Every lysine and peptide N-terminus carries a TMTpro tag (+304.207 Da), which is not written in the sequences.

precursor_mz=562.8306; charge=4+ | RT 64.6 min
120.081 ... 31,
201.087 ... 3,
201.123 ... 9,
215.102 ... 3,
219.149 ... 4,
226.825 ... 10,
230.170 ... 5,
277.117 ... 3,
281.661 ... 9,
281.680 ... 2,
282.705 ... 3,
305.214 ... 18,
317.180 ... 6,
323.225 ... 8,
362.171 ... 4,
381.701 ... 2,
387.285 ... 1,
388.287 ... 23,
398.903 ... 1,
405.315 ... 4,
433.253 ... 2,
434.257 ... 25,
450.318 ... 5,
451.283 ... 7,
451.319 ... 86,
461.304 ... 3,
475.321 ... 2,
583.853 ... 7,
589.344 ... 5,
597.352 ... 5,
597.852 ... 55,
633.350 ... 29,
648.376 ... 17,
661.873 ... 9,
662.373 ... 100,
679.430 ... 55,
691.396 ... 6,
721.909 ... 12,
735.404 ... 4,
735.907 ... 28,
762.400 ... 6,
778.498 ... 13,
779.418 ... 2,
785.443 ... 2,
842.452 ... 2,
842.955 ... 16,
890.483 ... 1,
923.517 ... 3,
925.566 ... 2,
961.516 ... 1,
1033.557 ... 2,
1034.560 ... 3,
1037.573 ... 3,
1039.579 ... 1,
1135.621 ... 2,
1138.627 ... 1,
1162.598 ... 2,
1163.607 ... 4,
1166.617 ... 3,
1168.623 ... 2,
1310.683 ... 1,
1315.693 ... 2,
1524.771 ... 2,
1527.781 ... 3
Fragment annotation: 451.319 is y(1) | 282.705 is y(2)^2 | 679.430 is y(3) | 778.498 is y(4) | 925.566 is y(5) | 434.257 is b(1) | 633.350 is b(3) | 762.400 is b(4) | 597.852 is b(5)^2 | 662.373 is b(6)^2 | 735.907 is b(7)^2 | 785.443 is b(8)^2 | 842.955 is b(9)^2 | 1037.573 is y(6)-NH3 | 589.344 is b(5)-NH3^2 | 890.483 is b(10)-H2O^2 | 201.087 is internal-AE | 215.102 is internal-VD | 277.117 is internal-EF | 362.171 is internal-FVD | 691.396 is internal-EKE | 120.081 is immonium F | 305.214 is cleaved tag
Peptide: EQAEKEFVDIK 99%
Matched intensity: 72% | Protein match: ATP synthase subunit b (atpF, Q6MGM3) | Protein positions: 80-90 | Measured neutral mass: 2247.293 Da | Order not fixed by the main ion series: Q2-A3

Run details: The sample originates from Bdellovibrio bacteriovorus HD100. Sample conditions: strain: HD100 and K-12 MG1655; material: cell pellet; genotype: wild type; medium: Ca/HEPES buffer. Digested with trypsin. Instrument: Orbitrap Fusion Lumos.